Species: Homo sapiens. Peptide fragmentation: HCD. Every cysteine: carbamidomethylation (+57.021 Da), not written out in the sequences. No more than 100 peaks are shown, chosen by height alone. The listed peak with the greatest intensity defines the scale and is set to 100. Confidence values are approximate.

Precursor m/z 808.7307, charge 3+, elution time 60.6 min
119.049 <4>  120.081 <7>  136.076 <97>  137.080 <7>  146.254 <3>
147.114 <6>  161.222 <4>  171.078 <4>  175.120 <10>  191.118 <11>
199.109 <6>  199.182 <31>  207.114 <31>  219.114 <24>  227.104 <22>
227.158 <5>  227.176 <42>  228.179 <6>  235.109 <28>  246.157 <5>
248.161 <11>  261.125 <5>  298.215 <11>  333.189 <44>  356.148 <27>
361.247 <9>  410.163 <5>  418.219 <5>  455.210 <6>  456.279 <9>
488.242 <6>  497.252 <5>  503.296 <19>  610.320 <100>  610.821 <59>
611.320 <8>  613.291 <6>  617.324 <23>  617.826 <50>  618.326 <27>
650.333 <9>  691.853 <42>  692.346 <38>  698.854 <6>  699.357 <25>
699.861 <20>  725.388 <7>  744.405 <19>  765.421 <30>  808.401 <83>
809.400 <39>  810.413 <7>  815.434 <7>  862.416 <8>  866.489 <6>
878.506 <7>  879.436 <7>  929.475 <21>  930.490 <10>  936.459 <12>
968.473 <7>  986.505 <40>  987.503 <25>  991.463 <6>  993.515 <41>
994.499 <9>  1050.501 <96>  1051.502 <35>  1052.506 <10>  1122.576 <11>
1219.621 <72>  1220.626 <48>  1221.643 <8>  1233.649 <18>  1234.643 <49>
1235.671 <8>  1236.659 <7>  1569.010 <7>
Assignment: ILASASEAADGSSTLGGGAGTM(ox)GLSAR
Probability correct: 99%
PTMs: oxidation on M22 | Theoretical neutral mass: 2423.1598 Da | Intensity explained: 28% | Bonds covered: 12 of 26
Labelled peaks: 175.12 (y1), 246.16 (y2), 333.19 (y3), 503.30 (y5), 650.33 (y6), 879.44 (y9), 936.46 (y10), 497.25 (y11^2), 1050.50 (y12), 227.18 (b2), 298.22 (b3), 456.28 (b5), 744.41 (y8-64), 815.43 (y9-64), 862.42 (y9-17), 488.24 (y11-18^2), 986.51 (y12-64), 725.39 (b8-18), 968.47 (b11-18), 199.18 (a2), 228.18 (b2 isotope), 987.50 (y12-64 isotope), 1051.50 (y12 isotope), 1052.51 (y12 2nd isotope)